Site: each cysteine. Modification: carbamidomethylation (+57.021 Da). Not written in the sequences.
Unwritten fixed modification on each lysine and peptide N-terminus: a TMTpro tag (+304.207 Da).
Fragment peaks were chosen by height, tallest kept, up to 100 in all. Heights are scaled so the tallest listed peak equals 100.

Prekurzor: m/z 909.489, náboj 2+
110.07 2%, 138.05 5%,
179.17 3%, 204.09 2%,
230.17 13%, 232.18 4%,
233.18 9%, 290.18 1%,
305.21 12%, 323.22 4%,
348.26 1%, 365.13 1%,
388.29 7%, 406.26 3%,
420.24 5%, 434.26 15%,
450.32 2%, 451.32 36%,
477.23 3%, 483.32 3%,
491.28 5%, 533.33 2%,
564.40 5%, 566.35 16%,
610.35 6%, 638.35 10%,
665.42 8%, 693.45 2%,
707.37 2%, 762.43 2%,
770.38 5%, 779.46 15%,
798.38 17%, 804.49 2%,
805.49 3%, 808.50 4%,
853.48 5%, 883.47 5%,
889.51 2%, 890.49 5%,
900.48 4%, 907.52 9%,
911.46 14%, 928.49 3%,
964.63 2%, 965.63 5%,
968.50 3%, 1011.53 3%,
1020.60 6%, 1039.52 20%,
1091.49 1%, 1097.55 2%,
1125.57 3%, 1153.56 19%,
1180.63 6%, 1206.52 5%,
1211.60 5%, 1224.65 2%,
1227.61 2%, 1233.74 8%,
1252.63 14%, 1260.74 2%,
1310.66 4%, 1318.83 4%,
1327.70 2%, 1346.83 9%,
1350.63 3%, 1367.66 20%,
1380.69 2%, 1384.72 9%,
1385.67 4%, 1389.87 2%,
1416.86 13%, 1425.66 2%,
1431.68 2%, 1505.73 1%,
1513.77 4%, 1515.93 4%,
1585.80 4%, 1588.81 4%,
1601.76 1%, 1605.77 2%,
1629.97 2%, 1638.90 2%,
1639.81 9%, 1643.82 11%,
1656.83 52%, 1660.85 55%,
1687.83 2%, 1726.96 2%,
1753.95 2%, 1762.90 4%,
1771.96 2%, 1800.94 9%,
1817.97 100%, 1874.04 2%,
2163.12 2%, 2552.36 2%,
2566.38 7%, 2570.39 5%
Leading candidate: EGFCLQNVDK (confidence 99%)
Modified residues: only the fixed ones
Molecular formula: C67[13C]14H130N16[15N]4O24S
Calculated mass: 1816.9639 Da
Explained intensity: 52%
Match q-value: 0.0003
Source protein: Ribosomal protein S6 kinase (Rps6ka5, D3ZY17)
Location: 756-765
Measured neutral mass: 1816.963 Da
Residues the ladder does not order: none
Fragment assignments: 305.21 (cleaved tag); 365.13 (internal-GFC); 406.26 (a1); 434.26 (b1); 451.32 (y1); 491.28 (b2); 566.35 (y2); 610.35 (a3); 638.35 (b3); 665.42 (y3); 762.43 (y4-17); 770.38 (a4); 779.46 (y4); 798.38 (b4); 883.47 (a5); 889.51 (y5-18); 890.49 (y5-17); 900.48 (precursor-18^2); 907.52 (y5); 911.46 (b5); 1011.53 (a6); 1020.60 (y6); 1039.52 (b6); 1125.57 (a7); 1153.56 (b7); 1180.63 (y7); 1252.63 (b8); 1327.70 (y8); 1350.63 (b9-17); 1367.66 (b9); 1384.72 (y9); 1817.97 (precursor)

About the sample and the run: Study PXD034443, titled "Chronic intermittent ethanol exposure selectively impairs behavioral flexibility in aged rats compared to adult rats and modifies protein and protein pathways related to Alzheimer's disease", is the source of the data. Species sampled: Rattus norvegicus. The sample: material: hippocampus; time: aged (70 weeks old at start); tmt mix: ethanol gavage and water gavage rats; fraction: 2. Protease for the digest: trypsin. Data acquired on Q Exactive HF.